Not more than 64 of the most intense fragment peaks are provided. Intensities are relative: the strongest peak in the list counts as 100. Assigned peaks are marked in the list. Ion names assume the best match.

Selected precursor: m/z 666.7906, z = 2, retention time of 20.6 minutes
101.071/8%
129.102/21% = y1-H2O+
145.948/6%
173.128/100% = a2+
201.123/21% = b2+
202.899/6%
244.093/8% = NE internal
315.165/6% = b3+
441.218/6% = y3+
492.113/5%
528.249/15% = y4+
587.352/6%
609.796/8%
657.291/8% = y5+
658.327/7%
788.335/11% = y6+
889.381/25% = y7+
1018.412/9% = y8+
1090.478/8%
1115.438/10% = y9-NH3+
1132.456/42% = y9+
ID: TVNETMESYMK
Match probability: 99%
Molecular formula: C55H89N13O21S2
Monoisotopic mass: 1331.5737 Da
Precursor error: -5.3 ppm
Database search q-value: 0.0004
Organism: Eubacterium maltosivorans
Measured neutral mass: 1331.567 Da
Order not fixed by the main ion series: T1-V2, Y9-K11

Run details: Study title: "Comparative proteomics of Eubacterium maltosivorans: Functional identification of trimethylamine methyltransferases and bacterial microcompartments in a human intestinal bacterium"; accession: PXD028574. Material from Eubacterium maltosivorans was analysed. Conditions of this sample: material: cells; medium: basal medium with 2.5 g/L peptone and 2.5 g/L yeast extract; treatment: betaine; dose: 20 mM; time: late exponential phase. Peptides were produced with trypsin as the protease. Fragment spectra were generated by HCD and measured on Orbitrap Exploris 480.